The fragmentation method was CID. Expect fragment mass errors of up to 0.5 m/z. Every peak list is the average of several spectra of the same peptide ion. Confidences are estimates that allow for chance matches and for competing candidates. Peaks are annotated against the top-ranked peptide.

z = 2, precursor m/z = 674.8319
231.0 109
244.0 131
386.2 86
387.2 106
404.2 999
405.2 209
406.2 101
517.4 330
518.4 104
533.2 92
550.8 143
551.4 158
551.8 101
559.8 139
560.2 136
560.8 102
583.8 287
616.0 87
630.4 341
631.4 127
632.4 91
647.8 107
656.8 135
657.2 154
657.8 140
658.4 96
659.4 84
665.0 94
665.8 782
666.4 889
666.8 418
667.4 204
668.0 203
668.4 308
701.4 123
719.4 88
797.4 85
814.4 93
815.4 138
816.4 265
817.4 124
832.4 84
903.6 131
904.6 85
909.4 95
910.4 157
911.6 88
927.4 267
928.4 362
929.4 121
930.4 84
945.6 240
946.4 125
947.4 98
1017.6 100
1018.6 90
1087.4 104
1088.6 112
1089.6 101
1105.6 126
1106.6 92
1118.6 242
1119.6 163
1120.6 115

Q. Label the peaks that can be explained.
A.
y_3 +C[Carbamidomethyl]PK	404.2
y_4 +L	517.4
y_5 +L	630.4
y_6 +W	816.4
y_7 +S	903.6
y_8 +N	1017.6
y_9 +T	1118.6
y_9^2+	559.8
b_2 +TE	231.0
b_5 +TNS	533.2
b_6 +W	719.4
b_7 +L	832.4
b_8 +L	945.6
b_9 +C[Carbamidomethyl]	1105.6
y_3-H2O	386.2
y_3-NH3	387.2
b_6-H2O	701.4
b_7-H2O	814.4
b_7-NH3	815.4
b_8-H2O	927.4
parent-H2O^2+	665.8
y_3 iso1	405.2
y_4 iso1	518.4
y_5 iso1	631.4
y_6 iso1	817.4
y_7 iso1	904.6
b_8 iso1	946.4
b_9 iso1	1106.6
y_9 iso1	1119.6

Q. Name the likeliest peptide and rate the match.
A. TETNSWLLC[Carbamidomethyl]PK
Reliability: 99%

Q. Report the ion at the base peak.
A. What appears at m/z 404.2 is y_3, namely the last 3 residues (CPK), charge 1+.

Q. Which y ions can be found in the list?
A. y3, y4, y5, y6, y7, y8 and y9.

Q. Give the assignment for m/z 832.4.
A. m/z: 832.4 | Ion: b_7 | Description: the first 7 residues (TETNSWL), charge 1+